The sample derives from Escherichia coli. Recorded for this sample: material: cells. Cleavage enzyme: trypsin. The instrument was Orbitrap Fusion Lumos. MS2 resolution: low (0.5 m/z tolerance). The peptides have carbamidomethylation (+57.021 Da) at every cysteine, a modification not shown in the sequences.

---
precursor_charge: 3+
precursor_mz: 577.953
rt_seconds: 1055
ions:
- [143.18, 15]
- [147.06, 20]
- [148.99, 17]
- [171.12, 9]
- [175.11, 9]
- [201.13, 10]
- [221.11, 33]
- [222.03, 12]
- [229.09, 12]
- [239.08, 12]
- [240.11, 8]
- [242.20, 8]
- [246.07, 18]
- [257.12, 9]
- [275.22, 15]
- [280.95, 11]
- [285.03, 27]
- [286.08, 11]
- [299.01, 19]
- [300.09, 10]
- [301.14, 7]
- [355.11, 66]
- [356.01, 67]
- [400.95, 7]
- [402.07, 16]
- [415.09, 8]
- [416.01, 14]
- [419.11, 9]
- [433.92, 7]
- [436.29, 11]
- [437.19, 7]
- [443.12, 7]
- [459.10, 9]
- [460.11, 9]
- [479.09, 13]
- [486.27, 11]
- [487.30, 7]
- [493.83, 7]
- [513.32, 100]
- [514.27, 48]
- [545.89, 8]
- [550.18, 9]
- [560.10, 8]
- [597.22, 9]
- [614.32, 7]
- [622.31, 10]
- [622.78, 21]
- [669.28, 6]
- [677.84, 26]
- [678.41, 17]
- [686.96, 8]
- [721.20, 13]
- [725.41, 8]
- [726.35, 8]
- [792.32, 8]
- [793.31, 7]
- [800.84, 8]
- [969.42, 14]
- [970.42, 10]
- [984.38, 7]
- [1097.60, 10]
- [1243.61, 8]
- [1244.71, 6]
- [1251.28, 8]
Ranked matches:
1. MNDQGAEDQRQALKK | secure, 99%
PTMs: none | Calculated mass: 1730.8370 Da | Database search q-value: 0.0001 | Species: Escherichia coli | Precursor neutral mass: 1730.837 Da | Order not shown by the fragments: D3-Q4, G5-E7, Q9-Q11, A12-L13
Matched peaks:
- 622.78: y_11 2+
- 147.06: y_1
- 246.07: b_2
- 275.22: y_2
- 229.09: b_2-NH3
- 436.29: y_7 2+
- 486.27: b_9-H2O 2+
- 257.12: y_2-H2O
- 459.10: y_4
- 800.84: y_14 2+
- 726.35: y_6-NH3
- 725.41: y_6-H2O
- 1243.61: y_11
- 493.83: y_8 2+
- 1244.71: y_11 13C